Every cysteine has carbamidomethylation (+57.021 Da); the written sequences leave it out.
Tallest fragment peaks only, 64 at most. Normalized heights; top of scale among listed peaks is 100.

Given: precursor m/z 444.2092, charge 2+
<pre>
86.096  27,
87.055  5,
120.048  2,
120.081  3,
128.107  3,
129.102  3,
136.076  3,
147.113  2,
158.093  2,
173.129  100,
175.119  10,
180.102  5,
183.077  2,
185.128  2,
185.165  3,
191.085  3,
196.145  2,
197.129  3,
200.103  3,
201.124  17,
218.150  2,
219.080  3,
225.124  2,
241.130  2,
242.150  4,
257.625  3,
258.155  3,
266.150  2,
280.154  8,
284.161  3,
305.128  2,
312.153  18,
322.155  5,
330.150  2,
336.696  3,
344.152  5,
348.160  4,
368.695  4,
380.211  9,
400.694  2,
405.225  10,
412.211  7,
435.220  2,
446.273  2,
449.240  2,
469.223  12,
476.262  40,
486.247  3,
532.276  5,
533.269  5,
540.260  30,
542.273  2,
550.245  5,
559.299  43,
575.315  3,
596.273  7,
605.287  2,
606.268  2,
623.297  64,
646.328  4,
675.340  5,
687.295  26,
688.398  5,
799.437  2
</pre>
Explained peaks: L/I immonium (86.096), F immonium (120.081), y1-NH3 (158.093), a2 (173.129), y1 (175.119), int. M[Oxidation]A-CO (191.085), b2 (201.124), int. M[Oxidation]A (219.080), y2-CH4SO (258.155), b3-CH4SO (284.161), y2-NH3 (305.128), y5-CH4SO(2+) (312.153), y2 (322.155), b3-H2O (330.150), y5(2+) (344.152), b3 (348.160), y6-CH4SO(2+) (368.695), y6(2+) (400.694), y3-CH4SO (405.225), precursor-CH4SO(2+) (412.211), y3 (469.223), y4-CH4SO (476.262), y4 (540.260), y5-CH4SO (623.297), y5 (687.295)
Best candidate: SLM[Oxidation]AFM[Oxidation]R
Posterior probability: 0.99
Mods: oxidation on M3 and oxidation on M6 | Calculated mass: 886.4041 Da | Precursor mass error: -0.3 ppm | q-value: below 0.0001

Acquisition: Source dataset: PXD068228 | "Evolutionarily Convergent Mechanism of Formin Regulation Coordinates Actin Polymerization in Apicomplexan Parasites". Biological source: Toxoplasma gondii ME49. Recorded for this sample: strain: ME49; extract: in-gel tryptic digest. Proteins were cut into peptides with trypsin. Mass spectrometer: Orbitrap Eclipse.